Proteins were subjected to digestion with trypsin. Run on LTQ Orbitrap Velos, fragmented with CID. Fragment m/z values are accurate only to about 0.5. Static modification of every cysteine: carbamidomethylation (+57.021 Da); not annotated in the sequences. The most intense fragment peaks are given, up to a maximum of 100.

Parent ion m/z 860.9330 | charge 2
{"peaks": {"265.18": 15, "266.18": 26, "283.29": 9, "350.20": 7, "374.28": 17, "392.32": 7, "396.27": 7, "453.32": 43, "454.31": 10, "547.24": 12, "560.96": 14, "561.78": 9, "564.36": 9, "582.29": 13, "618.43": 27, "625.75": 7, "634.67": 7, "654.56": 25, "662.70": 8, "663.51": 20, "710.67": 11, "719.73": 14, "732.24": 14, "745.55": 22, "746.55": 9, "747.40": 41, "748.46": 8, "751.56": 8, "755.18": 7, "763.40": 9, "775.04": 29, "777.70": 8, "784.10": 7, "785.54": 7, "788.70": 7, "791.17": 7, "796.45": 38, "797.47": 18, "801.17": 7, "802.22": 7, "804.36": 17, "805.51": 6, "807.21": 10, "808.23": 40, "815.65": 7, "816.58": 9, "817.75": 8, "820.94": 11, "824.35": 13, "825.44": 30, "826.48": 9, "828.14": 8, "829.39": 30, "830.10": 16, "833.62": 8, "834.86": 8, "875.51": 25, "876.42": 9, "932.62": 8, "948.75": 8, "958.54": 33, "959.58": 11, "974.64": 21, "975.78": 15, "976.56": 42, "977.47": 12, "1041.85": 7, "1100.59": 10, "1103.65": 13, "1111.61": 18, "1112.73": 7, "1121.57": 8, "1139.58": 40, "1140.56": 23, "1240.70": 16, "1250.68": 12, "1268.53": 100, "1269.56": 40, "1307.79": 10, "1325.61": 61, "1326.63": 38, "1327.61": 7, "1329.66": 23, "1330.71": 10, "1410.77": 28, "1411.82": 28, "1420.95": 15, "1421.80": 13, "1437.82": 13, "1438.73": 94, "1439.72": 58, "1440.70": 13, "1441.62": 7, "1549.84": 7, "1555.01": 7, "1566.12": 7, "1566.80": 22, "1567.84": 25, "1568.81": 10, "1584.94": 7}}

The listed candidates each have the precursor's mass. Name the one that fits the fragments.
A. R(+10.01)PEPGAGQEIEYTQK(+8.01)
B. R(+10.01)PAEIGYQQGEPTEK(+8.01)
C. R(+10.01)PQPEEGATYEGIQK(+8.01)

C, which is R(+10.01)PQPEEGATYEGIQK(+8.01).

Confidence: very strong, 99%
What each peak is: 283.29 (y2+); 396.27 (y3+); 453.32 (y4+); 582.29 (y5+); 745.55 (y6+); 974.64 (y9+); 1103.65 (y10+); 1329.66 (y12+); 392.32 (b3+); 618.43 (b5+); 747.40 (b6+); 804.36 (b7+); 875.51 (b8+); 976.56 (b9+); 1139.58 (b10+); 1268.53 (b11+); 1325.61 (b12+); 663.51 (b12++); 1438.73 (b13+); 1566.80 (b14+); 265.18 (y2-H2O+); 266.18 (y2-NH3+); 564.36 (y5-H2O+); 374.28 (b3-H2O+); 958.54 (b9-H2O+); 1121.57 (b10-H2O+); 1250.68 (b11-H2O+); 1549.84 (b14-NH3+); 1111.61 (a10+); 1410.77 (a13+); 454.31 (y4+ isotope); 746.55 (y6+ isotope); 748.46 (b6+ isotope); 805.51 (b7+ isotope); 876.42 (b8+ isotope); 959.58 (b9-H2O+ isotope); 975.78 (y9+ isotope); 977.47 (b9+ isotope); 1140.56 (b10+ isotope); 1269.56 (b11+ isotope); 1326.63 (b12+ isotope); 1330.71 (y12+ isotope); 1439.72 (b13+ isotope); 1567.84 (b14+ isotope)